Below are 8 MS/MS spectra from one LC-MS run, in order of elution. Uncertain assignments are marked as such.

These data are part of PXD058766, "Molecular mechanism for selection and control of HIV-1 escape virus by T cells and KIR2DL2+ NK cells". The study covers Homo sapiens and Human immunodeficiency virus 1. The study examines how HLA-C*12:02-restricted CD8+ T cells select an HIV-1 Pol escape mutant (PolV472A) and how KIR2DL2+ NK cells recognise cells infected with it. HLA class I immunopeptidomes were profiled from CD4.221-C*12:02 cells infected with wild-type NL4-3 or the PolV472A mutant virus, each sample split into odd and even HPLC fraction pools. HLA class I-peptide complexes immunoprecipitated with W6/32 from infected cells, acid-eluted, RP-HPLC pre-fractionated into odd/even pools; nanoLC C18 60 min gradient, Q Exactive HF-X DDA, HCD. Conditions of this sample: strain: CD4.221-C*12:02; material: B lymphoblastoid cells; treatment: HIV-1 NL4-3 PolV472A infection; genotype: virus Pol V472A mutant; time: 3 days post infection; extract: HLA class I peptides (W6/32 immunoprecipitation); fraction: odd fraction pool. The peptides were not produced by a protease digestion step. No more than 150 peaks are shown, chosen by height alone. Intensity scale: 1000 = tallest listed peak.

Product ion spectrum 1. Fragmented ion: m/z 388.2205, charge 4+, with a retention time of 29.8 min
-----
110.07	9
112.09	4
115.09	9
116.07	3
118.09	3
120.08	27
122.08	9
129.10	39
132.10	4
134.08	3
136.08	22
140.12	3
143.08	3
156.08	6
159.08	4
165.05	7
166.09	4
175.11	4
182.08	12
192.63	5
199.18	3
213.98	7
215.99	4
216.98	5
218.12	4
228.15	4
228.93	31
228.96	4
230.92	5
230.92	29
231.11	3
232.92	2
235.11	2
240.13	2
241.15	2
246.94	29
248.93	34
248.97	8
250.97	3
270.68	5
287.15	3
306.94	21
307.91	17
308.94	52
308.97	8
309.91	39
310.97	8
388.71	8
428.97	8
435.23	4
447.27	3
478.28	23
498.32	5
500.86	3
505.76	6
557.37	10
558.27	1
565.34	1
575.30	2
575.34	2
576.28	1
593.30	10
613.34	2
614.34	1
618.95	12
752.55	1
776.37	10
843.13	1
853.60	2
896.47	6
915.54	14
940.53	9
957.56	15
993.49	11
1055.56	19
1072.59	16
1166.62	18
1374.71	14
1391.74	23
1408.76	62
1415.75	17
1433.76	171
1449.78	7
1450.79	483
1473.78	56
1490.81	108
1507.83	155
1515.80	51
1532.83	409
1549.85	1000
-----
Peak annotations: 118.09 is y1 +V | 175.11 is y2 +G | 478.28 is y4 +FR | 593.30 is y5 +D | 896.47 is y7 +FR | 505.76 is y8^2 +N | 1166.62 is y9 +R | 228.15 is b2 +RA | 192.63 is b3^2 +R | 270.68 is b4^2 +R | 957.56 is b7 +NFR | 1072.59 is b8 +D | 575.30 is y5-H2O | 576.28 is y5-NH3 | 993.49 is y8-NH3 | 940.53 is b7-NH3 | 1055.56 is b8-NH3 | 1415.75 is b11-NH3 | 1549.85 is precursor | 112.09 is imm R-NH3 | 120.08 is imm F
Candidate: RARRNFRDFRGV
Est. probability: 90%
Competing matches: none
Share of listed intensity explained: 37% | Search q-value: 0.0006

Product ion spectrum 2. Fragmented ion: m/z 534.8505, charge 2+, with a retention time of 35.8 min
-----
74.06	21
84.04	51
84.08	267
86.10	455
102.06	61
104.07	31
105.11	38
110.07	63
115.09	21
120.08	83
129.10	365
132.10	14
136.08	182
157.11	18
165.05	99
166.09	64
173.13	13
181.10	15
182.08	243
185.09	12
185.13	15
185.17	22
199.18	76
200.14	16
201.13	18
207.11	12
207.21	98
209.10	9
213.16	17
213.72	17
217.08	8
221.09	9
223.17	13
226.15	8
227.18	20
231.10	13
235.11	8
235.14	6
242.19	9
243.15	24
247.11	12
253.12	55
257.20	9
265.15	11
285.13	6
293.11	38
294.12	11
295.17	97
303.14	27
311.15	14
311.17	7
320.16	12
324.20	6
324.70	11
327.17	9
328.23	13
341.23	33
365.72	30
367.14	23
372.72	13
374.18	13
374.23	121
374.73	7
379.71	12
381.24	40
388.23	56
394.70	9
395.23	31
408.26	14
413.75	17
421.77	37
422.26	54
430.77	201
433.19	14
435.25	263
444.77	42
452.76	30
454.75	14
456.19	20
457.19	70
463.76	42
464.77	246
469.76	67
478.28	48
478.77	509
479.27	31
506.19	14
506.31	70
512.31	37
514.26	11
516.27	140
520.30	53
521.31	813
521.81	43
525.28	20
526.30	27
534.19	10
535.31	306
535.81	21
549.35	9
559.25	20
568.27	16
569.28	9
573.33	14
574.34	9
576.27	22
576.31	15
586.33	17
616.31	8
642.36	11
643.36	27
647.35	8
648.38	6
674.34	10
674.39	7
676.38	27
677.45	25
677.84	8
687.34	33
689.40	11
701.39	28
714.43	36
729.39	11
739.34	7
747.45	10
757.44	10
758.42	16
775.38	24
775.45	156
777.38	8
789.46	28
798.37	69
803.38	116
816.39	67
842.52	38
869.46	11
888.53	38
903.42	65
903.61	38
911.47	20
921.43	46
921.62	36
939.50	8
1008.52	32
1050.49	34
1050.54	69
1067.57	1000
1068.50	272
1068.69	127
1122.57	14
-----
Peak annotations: 166.09 is y1 +F | 303.14 is y2 +H | 374.18 is y3 +A | 586.33 is y5 +VI | 714.43 is y6 +K | 842.52 is y7 +K | 421.77 is y7^2 | 227.18 is b2 +II | 242.19 is b4^2 +KK | 903.61 is b8 | 285.13 is y2-H2O | 199.18 is a2 | 1068.69 is precursor | 84.08 is imm K-NH3 | 86.10 is imm L/I | 110.07 is imm H | 120.08 is imm F
Candidate: IIKKVIAHF
Est. probability: 90%
Competing matches: none
Share of listed intensity explained: 15% | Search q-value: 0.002
Probable co-eluting peptide: KAKQGYVIY (2+, m/z 535.31): 182.08 is y1 | 200.14 is b2 | 295.17 is y2 | 328.23 is b3 | 676.38 is b6 | 775.45 is b7 | 888.53 is b8

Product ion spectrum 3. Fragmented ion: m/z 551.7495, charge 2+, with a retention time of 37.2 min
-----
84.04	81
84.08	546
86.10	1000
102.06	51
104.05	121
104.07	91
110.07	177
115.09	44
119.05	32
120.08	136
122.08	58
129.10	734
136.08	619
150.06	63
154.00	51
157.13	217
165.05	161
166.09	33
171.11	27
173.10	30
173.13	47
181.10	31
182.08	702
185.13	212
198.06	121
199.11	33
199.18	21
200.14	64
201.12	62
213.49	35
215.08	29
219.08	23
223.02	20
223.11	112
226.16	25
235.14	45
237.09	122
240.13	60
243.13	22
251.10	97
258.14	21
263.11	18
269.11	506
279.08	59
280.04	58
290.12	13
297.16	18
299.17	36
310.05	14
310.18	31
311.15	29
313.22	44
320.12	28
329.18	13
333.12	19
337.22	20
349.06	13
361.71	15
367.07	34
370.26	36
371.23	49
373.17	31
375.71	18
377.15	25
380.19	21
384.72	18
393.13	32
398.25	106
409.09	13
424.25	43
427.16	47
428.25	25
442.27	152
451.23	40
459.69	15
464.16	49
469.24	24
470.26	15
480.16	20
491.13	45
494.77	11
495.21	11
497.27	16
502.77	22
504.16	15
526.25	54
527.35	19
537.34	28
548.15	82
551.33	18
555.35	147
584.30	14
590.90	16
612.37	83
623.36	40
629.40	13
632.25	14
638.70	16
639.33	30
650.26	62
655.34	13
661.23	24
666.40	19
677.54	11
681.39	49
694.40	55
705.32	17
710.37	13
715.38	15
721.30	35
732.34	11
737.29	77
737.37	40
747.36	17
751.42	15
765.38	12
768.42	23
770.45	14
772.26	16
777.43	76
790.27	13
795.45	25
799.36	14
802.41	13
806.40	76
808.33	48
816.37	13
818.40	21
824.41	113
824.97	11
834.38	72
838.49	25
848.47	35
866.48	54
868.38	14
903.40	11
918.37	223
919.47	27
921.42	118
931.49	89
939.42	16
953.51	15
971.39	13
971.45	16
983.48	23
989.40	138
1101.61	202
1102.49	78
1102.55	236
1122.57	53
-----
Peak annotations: 182.08 is y1 +Y | 269.11 is y2 +S | 526.25 is y4 +KE | 639.33 is y5 +I | 710.37 is y6 +A | 824.41 is y7 +N | 279.08 is b2 +M[Oxidation]M | 393.13 is b3 +N | 464.16 is b4 +A | 834.38 is b7 +IKE | 921.42 is b8 +S | 251.10 is y2-H2O | 215.08 is b2-CH4SO | 816.37 is b7-H2O | 903.40 is b8-H2O | 806.40 is a7 | 1102.49 is precursor | 299.17 is internal-NAI | 313.22 is internal-AIK | 371.23 is internal-IKE | 442.27 is internal-AIKE | 84.04 is imm E-H2O | 84.08 is imm K-NH3 | 86.10 is imm L/I | 102.06 is imm E | 104.05 is imm M | 136.08 is imm Y
Candidate: M[Oxidation]MNAIKESY
Est. probability: 70%
Competing matches: MM[Oxidation]NAIKESY, probability 25%

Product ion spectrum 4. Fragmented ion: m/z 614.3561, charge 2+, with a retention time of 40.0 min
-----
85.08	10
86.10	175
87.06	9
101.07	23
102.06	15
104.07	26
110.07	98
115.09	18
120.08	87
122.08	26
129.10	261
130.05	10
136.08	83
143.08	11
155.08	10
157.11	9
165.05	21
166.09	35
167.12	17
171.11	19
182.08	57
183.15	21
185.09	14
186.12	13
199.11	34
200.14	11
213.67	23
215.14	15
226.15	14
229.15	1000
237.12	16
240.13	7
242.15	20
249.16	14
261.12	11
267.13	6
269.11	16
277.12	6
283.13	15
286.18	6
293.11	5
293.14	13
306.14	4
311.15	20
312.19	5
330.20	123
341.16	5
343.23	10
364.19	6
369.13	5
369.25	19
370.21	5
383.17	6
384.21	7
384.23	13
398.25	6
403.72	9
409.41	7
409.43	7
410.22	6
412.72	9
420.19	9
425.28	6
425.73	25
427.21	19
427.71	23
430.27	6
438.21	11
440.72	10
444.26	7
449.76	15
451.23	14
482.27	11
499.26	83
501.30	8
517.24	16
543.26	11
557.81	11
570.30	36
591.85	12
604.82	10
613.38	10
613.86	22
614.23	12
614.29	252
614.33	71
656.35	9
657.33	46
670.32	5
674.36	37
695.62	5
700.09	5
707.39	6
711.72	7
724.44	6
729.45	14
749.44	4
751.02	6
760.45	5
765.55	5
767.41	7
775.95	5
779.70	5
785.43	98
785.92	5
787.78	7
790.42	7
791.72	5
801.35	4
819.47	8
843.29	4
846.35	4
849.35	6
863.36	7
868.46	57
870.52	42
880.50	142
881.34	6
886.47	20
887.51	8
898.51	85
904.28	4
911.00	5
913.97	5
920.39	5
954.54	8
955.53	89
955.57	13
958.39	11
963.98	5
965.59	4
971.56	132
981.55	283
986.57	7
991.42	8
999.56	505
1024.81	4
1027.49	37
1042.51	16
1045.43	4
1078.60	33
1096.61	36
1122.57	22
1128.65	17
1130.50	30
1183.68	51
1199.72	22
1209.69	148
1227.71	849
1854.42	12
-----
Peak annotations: 229.15 is y2 +PL | 330.20 is y3 +T | 729.45 is y7 | 384.23 is b3 +RVQ | 499.26 is b4 +D | 570.30 is b5 +A | 657.33 is b6 +S | 785.43 is b7 +K | 898.51 is b8 +L | 449.76 is b8^2 | 999.56 is b9 +T | 1096.61 is b10 +P | 312.19 is y3-H2O | 425.28 is y4-H2O | 767.41 is b7-H2O | 384.21 is b7-H2O^2 | 880.50 is b8-H2O | 981.55 is b9-H2O | 1078.60 is b10-H2O | 870.52 is a8 | 971.56 is a9 | 1227.71 is precursor | 171.11 is internal-TP-CO | 199.11 is internal-TP | 215.14 is internal-LT | 343.23 is internal-KLT | 430.27 is internal-SKLT | 86.10 is imm L/I | 101.07 is imm Q
Candidate: RVQDASKLTPL
Est. probability: 99%
Competing matches: none
Share of listed intensity explained: 61% | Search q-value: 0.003

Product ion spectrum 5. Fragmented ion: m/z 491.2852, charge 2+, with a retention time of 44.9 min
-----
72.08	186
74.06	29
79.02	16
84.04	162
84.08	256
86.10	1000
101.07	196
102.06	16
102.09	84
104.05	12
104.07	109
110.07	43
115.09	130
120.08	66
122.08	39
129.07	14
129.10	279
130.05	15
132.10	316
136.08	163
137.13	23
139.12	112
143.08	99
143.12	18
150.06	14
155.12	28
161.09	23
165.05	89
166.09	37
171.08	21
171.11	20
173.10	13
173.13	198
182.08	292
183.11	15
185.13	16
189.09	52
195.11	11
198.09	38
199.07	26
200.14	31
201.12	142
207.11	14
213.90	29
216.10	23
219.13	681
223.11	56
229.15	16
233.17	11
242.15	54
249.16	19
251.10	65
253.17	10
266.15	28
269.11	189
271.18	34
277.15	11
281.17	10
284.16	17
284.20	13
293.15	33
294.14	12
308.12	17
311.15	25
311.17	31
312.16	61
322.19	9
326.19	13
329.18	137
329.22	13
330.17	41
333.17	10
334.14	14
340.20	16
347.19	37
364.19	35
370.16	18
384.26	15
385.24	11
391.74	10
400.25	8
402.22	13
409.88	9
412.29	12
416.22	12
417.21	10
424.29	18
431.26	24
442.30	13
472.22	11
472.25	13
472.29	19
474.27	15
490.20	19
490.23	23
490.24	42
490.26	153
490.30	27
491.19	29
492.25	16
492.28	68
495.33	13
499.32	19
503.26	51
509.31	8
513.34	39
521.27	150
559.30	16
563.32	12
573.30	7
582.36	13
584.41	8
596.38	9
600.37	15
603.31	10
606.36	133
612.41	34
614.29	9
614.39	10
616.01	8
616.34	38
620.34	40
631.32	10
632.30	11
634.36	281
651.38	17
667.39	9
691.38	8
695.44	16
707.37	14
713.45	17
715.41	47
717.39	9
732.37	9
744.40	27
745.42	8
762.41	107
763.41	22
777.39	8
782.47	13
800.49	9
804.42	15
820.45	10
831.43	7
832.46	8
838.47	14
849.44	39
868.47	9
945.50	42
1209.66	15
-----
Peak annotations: 182.08 is y1 +Y | 269.11 is y2 +S | 370.16 is y3 +T | 868.47 is y8 | 201.12 is b2 +LS | 329.22 is b3 +K | 442.30 is b4 +L | 513.34 is b5 +A | 612.41 is b6 +V | 713.45 is b7 +T | 800.49 is b8 +S | 251.10 is y2-H2O | 183.11 is b2-H2O | 424.29 is b4-H2O | 495.33 is b5-H2O | 695.44 is b7-H2O | 782.47 is b8-H2O | 391.74 is b8-H2O^2 | 173.13 is a2 | 584.41 is a6 | 284.20 is internal-LAV | 385.24 is internal-LAVT | 400.25 is internal-SKLA | 412.29 is internal-KLAV | 72.08 is imm V | 74.06 is imm T | 84.08 is imm K-NH3 | 86.10 is imm L/I | 136.08 is imm Y
Candidate: LSKLAVTSY
Est. probability: 99%
Competing matches: none
Share of listed intensity explained: 34% | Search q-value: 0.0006
Probable co-eluting peptide: AAKSYIQSL (2+, m/z 490.77): 132.10 is y1 | 143.08 is b2 | 219.13 is y2 | 271.18 is b3 | 347.19 is y3 | 521.27 is b5 | 634.36 is b6 | 762.41 is b7 | 838.47 is y7 | 849.44 is b8

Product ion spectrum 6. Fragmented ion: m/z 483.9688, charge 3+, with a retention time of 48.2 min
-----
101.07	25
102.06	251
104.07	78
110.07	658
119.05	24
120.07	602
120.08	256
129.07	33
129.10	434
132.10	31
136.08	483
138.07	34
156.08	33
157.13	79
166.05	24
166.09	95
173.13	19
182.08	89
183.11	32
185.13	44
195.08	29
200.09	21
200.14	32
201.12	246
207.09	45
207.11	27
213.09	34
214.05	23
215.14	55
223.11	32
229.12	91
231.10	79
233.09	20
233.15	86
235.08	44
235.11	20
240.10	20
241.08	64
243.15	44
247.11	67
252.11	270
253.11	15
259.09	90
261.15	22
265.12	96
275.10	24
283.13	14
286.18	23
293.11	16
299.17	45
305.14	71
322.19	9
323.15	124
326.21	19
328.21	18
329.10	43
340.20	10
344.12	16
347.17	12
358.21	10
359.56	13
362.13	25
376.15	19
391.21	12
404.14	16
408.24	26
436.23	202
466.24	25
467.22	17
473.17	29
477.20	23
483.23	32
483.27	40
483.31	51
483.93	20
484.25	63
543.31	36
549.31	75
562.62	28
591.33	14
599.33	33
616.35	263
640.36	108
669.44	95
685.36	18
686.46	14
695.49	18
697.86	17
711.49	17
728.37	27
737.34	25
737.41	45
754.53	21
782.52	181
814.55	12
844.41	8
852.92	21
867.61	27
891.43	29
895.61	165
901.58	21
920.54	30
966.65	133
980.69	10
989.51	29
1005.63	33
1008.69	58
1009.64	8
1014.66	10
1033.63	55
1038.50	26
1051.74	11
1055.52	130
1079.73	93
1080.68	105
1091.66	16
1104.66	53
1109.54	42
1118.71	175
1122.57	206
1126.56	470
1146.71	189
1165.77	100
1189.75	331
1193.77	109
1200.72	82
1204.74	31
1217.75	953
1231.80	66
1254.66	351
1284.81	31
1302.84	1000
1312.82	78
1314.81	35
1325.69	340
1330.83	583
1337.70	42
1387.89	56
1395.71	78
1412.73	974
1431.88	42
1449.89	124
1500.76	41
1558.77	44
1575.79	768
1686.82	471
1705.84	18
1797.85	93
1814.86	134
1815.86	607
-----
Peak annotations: 120.07 is y1 +T | 233.15 is y2 +L | 686.46 is y6 | 814.55 is y7 +K | 901.58 is y8 +S | 1014.66 is y9 +L | 1312.82 is y12 +NAL | 252.11 is b2 +HN | 323.15 is b3 +A | 436.23 is b4 +L | 549.31 is b5 +L | 920.54 is b8 +SKR | 1033.63 is b9 +L | 1146.71 is b10 +L | 1217.75 is b11 +A | 1330.83 is b12 +L | 102.06 is y1-H2O | 215.14 is y2-H2O | 286.18 is y3-H2O | 235.08 is b2-NH3 | 305.14 is b3-H2O | 1200.72 is b11-NH3 | 408.24 is a4 | 1005.63 is a9 | 1118.71 is a10 | 1189.75 is a11 | 1302.84 is a12 | 1449.89 is precursor | 299.17 is internal-NAL | 110.07 is imm H | 253.11 is b2 M+1
Candidate: HNALLSKRLLALT
Est. probability: 99%
Competing matches: none
Share of listed intensity explained: 37% | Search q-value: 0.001

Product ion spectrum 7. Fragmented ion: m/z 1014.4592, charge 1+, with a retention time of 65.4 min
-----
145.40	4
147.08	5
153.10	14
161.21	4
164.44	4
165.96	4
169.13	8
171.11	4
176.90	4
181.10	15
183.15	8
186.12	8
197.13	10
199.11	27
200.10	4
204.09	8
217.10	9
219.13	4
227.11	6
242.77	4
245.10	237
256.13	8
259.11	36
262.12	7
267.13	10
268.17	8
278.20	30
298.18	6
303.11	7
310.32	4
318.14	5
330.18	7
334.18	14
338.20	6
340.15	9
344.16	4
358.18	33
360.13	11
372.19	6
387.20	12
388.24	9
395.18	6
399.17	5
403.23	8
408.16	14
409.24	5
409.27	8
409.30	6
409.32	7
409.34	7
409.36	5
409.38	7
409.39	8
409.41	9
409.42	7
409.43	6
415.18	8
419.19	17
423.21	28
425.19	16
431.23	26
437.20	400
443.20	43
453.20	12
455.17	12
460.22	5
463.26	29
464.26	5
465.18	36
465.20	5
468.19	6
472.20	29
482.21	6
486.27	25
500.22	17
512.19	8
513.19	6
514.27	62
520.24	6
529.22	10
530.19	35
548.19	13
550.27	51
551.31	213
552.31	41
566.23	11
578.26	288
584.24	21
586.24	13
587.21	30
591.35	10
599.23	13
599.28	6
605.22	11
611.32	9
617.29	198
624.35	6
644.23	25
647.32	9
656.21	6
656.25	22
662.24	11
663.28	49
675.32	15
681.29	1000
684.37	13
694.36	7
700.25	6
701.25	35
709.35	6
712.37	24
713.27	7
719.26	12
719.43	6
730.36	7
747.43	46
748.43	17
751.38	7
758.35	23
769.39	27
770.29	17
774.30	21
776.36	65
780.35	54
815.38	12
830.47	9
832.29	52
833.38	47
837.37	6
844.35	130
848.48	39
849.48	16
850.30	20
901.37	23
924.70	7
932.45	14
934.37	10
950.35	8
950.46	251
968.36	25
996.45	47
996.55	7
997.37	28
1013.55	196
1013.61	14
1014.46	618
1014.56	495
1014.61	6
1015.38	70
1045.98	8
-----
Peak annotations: 340.15 is y3 +TGY | 437.20 is y4 +P | 584.24 is y5 +M[Oxidation] | 681.29 is y6 +P | 844.35 is y7 +Y | 901.37 is y8 +G | 171.11 is b2 +IG | 334.18 is b3 +Y | 431.23 is b4 +P | 578.26 is b5 +M[Oxidation] | 675.32 is b6 +P | 776.36 is b7 +T | 833.38 is b8 +G | 419.19 is y4-H2O | 520.24 is y5-CH4SO | 566.23 is y5-H2O | 617.29 is y6-CH4SO | 663.28 is y6-H2O | 780.35 is y7-CH4SO | 837.37 is y8-CH4SO | 514.27 is b5-CH4SO | 611.32 is b6-CH4SO | 712.37 is b7-CH4SO | 758.35 is b7-H2O | 769.39 is b8-CH4SO | 815.38 is b8-H2O | 403.23 is a4 | 550.27 is a5 | 647.32 is a6 | 950.46 is precursor-CH4SO | 996.45 is precursor-H2O | 1014.46 is precursor | 181.10 is internal-PT-H2O | 199.11 is internal-PT | 217.10 is internal-PM[Oxidation]-CO | 245.10 is internal-PM[Oxidation] | 256.13 is internal-PTG | 318.14 is internal-GYP | 408.16 is internal-YPM[Oxidation] | 443.20 is internal-PM[Oxidation]PT | 465.18 is internal-GYPM[Oxidation] | 500.22 is internal-PM[Oxidation]PTG
Candidate: IGYPM[Oxidation]PTGY
Est. probability: 99%
Competing matches: none
Share of listed intensity explained: 63% | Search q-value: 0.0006
Probable co-eluting peptide: GGMGGGMGGGMF (1+, m/z 1015.38): 303.11 is b4 | 360.13 is b5 | 468.19 is y5 | 548.19 is b7 | 599.23 is y6 | 605.22 is b8 | 656.25 is y7 | 662.24 is b9 | 713.27 is y8 | 719.26 is b10 | 770.29 is y9 | 850.30 is b11

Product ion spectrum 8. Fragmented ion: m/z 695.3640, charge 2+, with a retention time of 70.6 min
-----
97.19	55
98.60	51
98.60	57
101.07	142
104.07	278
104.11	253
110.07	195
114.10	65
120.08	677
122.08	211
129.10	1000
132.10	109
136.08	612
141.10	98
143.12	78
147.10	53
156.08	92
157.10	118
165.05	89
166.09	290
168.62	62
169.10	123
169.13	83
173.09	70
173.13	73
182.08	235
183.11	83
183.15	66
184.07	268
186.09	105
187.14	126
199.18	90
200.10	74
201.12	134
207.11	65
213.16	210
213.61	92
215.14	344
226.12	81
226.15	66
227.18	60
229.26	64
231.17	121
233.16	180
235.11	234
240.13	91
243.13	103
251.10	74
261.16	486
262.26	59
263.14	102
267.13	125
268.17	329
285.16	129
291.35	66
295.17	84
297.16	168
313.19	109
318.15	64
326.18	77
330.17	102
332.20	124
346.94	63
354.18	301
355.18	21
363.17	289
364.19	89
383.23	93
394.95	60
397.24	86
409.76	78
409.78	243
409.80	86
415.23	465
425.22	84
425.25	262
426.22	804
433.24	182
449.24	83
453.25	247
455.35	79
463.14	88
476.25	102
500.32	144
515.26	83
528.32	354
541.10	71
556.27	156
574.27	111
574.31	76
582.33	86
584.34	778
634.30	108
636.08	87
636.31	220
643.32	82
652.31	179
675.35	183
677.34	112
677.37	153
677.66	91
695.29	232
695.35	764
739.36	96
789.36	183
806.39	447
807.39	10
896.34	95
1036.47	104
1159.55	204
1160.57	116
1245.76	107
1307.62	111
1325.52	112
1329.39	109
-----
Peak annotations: 132.10 is y1 +L | 231.17 is y2 +V | 584.34 is y7 | 235.11 is b2 +YA | 363.17 is b3 +Q | 476.25 is b4 +L | 675.35 is b6 +QA | 806.39 is b7 +M | 1159.55 is b12 | 213.16 is y2-H2O | 789.36 is b7-NH3 | 207.11 is a2 | 101.07 is imm Q | 136.08 is imm Y | 807.39 is b7 M+1 | 1160.57 is b12 M+1
Candidate: YAQLQAMPAAGGVL
Est. probability: 99%
Competing matches: none
Share of listed intensity explained: 20% | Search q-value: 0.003